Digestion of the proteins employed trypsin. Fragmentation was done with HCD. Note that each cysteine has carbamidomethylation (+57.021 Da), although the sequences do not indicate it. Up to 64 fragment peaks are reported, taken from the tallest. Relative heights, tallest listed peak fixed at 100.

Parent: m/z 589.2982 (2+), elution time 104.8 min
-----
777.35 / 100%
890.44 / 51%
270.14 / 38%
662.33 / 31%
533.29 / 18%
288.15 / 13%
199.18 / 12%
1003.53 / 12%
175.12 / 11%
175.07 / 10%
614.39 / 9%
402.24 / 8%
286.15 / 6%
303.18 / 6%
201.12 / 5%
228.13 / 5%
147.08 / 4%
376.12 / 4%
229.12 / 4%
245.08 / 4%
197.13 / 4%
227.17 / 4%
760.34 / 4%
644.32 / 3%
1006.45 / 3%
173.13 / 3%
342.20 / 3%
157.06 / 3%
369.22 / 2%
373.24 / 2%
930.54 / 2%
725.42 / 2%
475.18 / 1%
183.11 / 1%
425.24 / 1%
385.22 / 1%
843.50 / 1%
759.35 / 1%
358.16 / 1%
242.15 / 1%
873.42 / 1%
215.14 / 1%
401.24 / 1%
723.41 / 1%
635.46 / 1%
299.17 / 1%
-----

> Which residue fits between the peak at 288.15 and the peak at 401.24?
The gap amounts to 113.09; the matching residue is leucine or isoleucine (L/I) at residue mass 113.08.

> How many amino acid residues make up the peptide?
Peptide length = 10 residues.

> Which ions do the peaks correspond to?
y1 +R	175.12
y2 +Q	303.18
y3 +V	402.24
y4 +M	533.29
y5 +E	662.33
y6 +D	777.35
y7 +I	890.44
y8 +L	1003.53
b2 +SS	175.07
b3 +L	288.15
b4 +I	401.24
y2-NH3	286.15
y3-NH3	385.22
y5-H2O	644.32
y7-NH3	873.42
b2-H2O	157.06
b3-H2O	270.14
a2	147.08
a4	373.24
int(SL-CO)	173.13
int(SL-H2O)	183.11
int(LI-CO)	199.18
int(SL)	201.12
int(LI)	227.17
int(VQ)	228.13
int(ID)	229.12
int(DE)	245.08
int(LID)	342.20
int(IDE)	358.16
int(DEM)	376.12
int(DEMV)	475.18

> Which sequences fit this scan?
1. SSLIDEMVQR (confidence 99%)

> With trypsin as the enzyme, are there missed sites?
No missed sites.